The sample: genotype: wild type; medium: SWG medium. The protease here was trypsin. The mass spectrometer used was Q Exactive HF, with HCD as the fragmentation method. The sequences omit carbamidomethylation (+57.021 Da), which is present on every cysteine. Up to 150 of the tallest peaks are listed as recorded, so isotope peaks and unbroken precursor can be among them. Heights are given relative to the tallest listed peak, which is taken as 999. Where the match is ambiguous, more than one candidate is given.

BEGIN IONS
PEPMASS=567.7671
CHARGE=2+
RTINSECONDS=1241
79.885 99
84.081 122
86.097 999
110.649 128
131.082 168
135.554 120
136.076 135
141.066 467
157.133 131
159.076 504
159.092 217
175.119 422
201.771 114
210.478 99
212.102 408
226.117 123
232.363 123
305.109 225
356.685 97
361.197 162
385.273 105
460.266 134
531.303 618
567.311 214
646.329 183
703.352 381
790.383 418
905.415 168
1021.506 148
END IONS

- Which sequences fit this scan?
  GTADSGN[Deamidated]AVWR (confidence 0.99)

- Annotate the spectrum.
  531.303 y4
159.076 b2
141.066 b2-H2O
175.119 y1
790.383 y7
212.102 b3-H2O
703.352 y6
159.092 imm. W
646.329 y5
131.082 a2
905.415 y8
361.197 y2
460.266 y3